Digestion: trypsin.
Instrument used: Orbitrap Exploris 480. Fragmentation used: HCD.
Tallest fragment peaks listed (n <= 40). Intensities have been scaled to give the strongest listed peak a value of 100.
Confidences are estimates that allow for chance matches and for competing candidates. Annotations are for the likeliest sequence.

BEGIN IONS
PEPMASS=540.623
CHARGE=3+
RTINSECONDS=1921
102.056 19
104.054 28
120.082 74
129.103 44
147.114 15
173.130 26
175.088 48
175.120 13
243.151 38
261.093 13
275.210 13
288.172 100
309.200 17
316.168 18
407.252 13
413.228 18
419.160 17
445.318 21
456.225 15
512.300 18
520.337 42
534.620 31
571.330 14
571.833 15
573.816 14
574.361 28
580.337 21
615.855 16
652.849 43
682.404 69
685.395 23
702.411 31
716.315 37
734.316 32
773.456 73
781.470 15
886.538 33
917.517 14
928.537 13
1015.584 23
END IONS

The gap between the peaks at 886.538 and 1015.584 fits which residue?
Gap: 129.046 | Match: glutamate (E) | Residue mass: 129.043

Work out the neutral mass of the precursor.
M = (m/z − 1.00728) × 3 = 1618.847 Da.

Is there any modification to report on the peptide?
Yes, the peptide bears oxidation on W1.

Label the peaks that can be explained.
ion	m/z
y1 +K	147.114
y2 +K	275.210
y4 +GL	445.318
y5 +E	574.361
y6 +Q	702.411
y7 +A	773.456
y8 +L	886.538
y9 +E	1015.584
y10++ +M	573.816
y12++ +SA	652.849
b2 +W[+15.9949]L	316.168
b6	734.316
y1-H2O	129.103
y6-NH3	685.395
b4-H2O	456.225
b6-H2O	716.315
a1	175.088
a2	288.172
precursor-H2O+++	534.620
int. ME	261.093
int. SAME	419.160
immonium E	102.056
immonium M	104.054

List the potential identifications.
W[+15.9949]LSAMELAQEGLKK - 98%
Probable second peptide in the scan: IRHLPIIDGSGAFVGLVTHR/4 at m/z 540.31, with y1 175.120, b3 407.252, y3 413.228, y4 512.300, b4 520.337, y6 682.404, y7 781.470, y8 928.537